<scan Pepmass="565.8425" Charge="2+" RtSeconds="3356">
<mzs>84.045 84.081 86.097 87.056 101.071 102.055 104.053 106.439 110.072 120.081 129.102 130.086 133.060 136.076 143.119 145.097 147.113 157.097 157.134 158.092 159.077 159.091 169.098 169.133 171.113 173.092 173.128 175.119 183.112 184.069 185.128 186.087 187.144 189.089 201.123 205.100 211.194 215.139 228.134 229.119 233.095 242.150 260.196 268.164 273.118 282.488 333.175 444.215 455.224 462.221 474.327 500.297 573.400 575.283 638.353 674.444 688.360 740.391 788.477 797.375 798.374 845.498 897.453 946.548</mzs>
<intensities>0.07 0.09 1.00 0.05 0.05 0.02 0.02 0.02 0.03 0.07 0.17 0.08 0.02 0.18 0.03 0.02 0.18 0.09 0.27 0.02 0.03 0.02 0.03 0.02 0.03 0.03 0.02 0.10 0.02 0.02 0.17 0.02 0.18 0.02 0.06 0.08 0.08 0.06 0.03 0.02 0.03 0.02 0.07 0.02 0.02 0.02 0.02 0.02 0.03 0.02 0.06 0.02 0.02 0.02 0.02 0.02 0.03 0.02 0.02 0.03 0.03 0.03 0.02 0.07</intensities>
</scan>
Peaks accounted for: [(84.081, "imm(K-NH3)"), (86.097, "imm(L/I)"), (87.056, "imm(N)"), (129.102, "y1-H2O"), (130.086, "y1-NH3"), (145.097, "int. AT-CO"), (147.113, "y1"), (157.134, "a2"), (159.077, "int. TG"), (173.092, "int. AT"), (173.128, "int. TV-CO"), (183.112, "int. TV-H2O"), (185.128, "b2"), (187.144, "int. TI-CO"), (201.123, "int. TV"), (215.139, "int. TI"), (260.196, "y2"), (268.164, "b3-H2O"), (273.118, "int. TGN"), (474.327, "y4"), (500.297, "y10-H2O^2"), (573.400, "y5"), (674.444, "y6"), (740.391, "b8-H2O"), (788.477, "y7"), (845.498, "y8"), (946.548, "y9")]
Best candidate: IATGNTVTIIK
Reliability: very high
Not ruled out: none found
PTMs: none | Elemental formula: C50H91N13O16 | Theoretical neutral mass: 1129.6707 Da | Precursor mass error: -0.2 ppm | Explained intensity: 67%

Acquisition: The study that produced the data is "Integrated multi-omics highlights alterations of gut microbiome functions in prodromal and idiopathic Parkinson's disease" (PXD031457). The sample: organism: human gut metagenome; material: feces. Proteins were proteolysed with trypsin. The experiment used Q Exactive HF as its mass spectrometer.